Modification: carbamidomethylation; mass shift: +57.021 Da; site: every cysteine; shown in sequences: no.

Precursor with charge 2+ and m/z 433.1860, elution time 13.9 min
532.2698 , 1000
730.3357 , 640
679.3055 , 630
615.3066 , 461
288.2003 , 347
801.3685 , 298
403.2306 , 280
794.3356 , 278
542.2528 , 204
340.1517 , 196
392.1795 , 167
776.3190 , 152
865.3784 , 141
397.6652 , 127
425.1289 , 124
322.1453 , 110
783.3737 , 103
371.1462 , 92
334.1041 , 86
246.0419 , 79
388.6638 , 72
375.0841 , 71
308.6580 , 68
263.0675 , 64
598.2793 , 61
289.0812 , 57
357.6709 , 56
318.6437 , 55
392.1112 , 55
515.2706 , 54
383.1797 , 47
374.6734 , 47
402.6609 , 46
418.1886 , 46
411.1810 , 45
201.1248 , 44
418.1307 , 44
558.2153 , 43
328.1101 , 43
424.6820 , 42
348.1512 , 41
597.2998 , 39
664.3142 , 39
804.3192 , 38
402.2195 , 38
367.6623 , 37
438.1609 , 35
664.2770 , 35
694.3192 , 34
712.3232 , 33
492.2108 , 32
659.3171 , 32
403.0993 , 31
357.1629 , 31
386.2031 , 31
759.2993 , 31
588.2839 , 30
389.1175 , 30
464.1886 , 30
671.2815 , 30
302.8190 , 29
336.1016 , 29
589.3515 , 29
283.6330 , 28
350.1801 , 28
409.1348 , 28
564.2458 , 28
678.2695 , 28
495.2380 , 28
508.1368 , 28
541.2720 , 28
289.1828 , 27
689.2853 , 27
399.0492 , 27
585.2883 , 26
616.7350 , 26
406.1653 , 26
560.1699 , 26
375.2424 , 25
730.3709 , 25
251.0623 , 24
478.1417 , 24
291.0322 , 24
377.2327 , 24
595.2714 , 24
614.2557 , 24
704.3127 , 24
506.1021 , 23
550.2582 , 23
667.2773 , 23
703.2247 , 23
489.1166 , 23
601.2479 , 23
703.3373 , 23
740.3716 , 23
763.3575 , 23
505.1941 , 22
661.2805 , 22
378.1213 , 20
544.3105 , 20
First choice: ADM(ox)EDLR
Estimated probability: 98%
Elemental formula: C33H56N10O15S
Calculated mass: 864.3647 Da
Matched intensity: 54%
Cleavages seen: 5 of 6
Taxon: Mus musculus
Ion assignments: 288.2003 = y2 | 403.2306 = y3 | 532.2698 = y4 | 679.3055 = y5 | 340.1517 = y5 2+ | 794.3356 = y6 | 397.6652 = y6 2+ | 334.1041 = b3 | 386.2031 = y3-NH3 | 615.3066 = y5-CH4SO | 661.2805 = y5-H2O | 730.3357 = y6-CH4SO | 776.3190 = y6-H2O | 388.6638 = y6-H2O 2+ | 560.1699 = b5-H2O | 424.6820 = parent-NH3 2+ | 392.1112 = DM(ox)E internal | 505.1941 = M(ox)EDL internal

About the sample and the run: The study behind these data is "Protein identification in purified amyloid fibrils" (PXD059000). Species: Mus musculus. Sample details: health: AL amyloidosis; material: heart; extract: purified amyloid fibrils. The protease used was trypsin. MS/MS acquired on timsTOF Pro 2.